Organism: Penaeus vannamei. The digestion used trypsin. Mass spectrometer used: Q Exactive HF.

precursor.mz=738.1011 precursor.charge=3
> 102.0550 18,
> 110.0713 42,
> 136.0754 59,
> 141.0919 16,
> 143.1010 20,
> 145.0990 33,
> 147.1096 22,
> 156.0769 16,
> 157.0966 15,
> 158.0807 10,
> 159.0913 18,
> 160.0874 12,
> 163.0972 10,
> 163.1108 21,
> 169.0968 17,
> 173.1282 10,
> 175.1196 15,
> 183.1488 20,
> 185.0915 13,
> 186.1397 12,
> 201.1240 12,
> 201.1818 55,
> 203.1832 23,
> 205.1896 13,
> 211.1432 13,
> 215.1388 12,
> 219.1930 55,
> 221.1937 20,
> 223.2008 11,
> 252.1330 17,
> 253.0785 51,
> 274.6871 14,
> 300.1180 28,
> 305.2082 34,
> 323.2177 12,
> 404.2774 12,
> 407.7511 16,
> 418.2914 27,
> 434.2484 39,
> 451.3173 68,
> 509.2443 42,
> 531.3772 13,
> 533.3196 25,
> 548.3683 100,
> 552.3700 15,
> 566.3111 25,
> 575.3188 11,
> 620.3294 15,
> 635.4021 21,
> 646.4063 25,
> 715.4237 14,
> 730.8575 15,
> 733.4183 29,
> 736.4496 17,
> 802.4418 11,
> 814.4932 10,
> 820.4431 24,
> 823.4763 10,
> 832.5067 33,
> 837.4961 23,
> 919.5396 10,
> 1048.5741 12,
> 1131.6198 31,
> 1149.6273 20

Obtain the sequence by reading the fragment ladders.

A neutral mass of 2211.281 Da follows from the precursor at m/z 738.1011 with charge 3+.

From the C-terminus, the y series, with water plus one proton (19.018) as its origin:
y1 451.3173: +432.2995 = K(+304.21)
y2 548.3683: +97.0510 = P
y3 635.4021: +87.0338 = S
y4 736.4496: +101.0475 = T
y5 837.4961: +101.0465 = T
Remaining mass between the last y ion and MH+: 1374.79 = a gap (residues unknown)

b series | from N-terminus | start H+ (1.007):
b2 533.3196: +532.3123 = a gap (could be D + L/I, or E + V, or M + P, after taking off the terminal +304.21, in either order)
b3 646.4063: +113.0867 = L/I
b5 832.5067: +186.1004 = a gap (could be S + V, in either order)
b6 919.5396: +87.0329 = S
b7 1048.5741: +129.0345 = E
b8 1149.6273: +101.0532 = T

Across the two ladders, b 1149.6273 to the complement of y 837.4961: 226.17 = maybe L/I + L/I

Result: (532.3123 Da)L(186.1004 Da)SET(226.17 Da)TTSPK[iTRAQ8plex], incomplete where a mass is shown. I and L are not distinguished.

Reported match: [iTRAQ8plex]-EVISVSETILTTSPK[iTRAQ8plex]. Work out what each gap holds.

532.3123 = [iTRAQ8plex]-EV (calculated 532.316)
186.1004 = SV (calculated 186.100)
226.17 = IL (calculated 226.168)
Calculated mass 2211.282 Da; observed 2211.281 Da.

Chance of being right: 0.99
Peak annotations:
| m/z | ion |
|---|---|
| 102.0550 | imm E |
| 274.6871 | y2(2+) |
| 451.3173 | y1 |
| 533.3196 | b2 |
| 548.3683 | y2 |
| 635.4021 | y3 |
| 646.4063 | b3 |
| 715.4237 | b4-H2O |
| 736.4496 | y4 |
| 814.4932 | b5-H2O |
| 832.5067 | b5 |
| 837.4961 | y5 |
| 919.5396 | b6 |
| 1048.5741 | b7 |
| 1131.6198 | b8-H2O |
| 1149.6273 | b8 |